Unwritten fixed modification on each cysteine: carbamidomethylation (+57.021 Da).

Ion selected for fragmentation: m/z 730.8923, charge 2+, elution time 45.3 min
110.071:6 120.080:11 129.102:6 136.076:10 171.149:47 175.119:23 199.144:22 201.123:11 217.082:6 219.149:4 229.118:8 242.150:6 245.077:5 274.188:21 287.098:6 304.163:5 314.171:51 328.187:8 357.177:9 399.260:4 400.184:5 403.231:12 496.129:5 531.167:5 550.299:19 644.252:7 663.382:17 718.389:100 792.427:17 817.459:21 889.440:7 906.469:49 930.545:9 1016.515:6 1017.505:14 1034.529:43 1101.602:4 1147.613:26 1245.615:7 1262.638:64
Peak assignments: 175.119 is y1 +R; 274.188 is y2 +V; 403.231 is y3 +E; 550.299 is y4 +F; 663.382 is y5 +L; 792.427 is y6 +E; 906.469 is y7 +N; 1034.529 is y8 +Q; 1147.613 is y9 +L; 1262.638 is y10 +D; 199.144 is b2 +VV; 314.171 is b3 +D; 889.440 is y7-NH3; 1016.515 is y8-H2O; 1017.505 is y8-NH3; 1245.615 is y10-NH3; 171.149 is a2; 201.123 is int(DL-CO); 229.118 is int(DL); 242.150 is int(LQ); 328.187 is int(VDL); 357.177 is int(DLQ); 120.080 is immonium F
Top candidate: VVDLQNELFEVR
Probability: 99%
Monoisotopic mass: 1459.7671 Da; Error: +2.0 ppm; Intensity explained: 71%; Bond coverage: 10 of 11; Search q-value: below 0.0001; Taxon: Prevotella intermedia; Observed mass: 1459.770 Da

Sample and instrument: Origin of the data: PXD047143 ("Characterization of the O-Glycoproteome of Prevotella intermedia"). The analysed material came from Prevotella intermedia ATCC 25611 = DSM 20706. Experimental condition: strain: ATCC 25611. Digestion: trypsin. Tandem mass spectra were obtained on Orbitrap Fusion Lumos.